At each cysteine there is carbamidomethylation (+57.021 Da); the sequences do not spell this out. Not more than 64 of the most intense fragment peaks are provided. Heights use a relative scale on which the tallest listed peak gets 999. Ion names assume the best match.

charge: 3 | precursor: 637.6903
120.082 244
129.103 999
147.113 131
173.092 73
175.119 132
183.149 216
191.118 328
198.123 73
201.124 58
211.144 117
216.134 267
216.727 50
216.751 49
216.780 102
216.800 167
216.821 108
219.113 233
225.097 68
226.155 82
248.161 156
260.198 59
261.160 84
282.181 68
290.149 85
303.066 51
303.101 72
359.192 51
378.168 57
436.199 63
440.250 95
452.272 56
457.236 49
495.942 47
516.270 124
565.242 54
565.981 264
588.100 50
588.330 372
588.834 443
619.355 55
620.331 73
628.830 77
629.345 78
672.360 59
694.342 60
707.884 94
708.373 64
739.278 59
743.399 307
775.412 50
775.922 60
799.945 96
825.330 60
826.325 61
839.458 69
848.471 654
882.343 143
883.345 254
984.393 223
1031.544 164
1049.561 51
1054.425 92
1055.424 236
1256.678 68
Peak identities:
  129.103 y1-18
  147.113 y1
  198.123 b2-18
  216.134 b2
  282.181 PLA internal
  436.199 y4
  440.250 PLAAS internal
  516.270 y10^2
  565.242 y5
  565.981 y17^3
  620.331 y12-17^2
  672.360 y13^2
  707.884 y14^2
  743.399 y15^2
  799.945 y16^2
  839.458 y17-18^2
  848.471 y17^2
  1031.544 y10
  1256.678 y12
Leading candidate: SKPLAASPKPAGLKESSDK
Estimated confidence: confident, 99%
Theoretical neutral mass: 1910.0473 Da
Matched intensity: 41%
Cleavages seen: 10 of 18
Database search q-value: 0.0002
Source protein: Microtubule-associated protein 1B (MAP1B, P46821)
Species: Homo sapiens
Residues the ladder does not order: S1-K2, P8-K9, P10-K14, S16-D18

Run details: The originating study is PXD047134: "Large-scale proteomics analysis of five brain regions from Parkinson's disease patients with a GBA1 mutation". Sample organism: Homo sapiens. Sample details: material: brain tissue; clinical group: idiopathic Parkinson's disease. Digestion enzyme: trypsin. Run on Q Exactive HF, fragmented with HCD.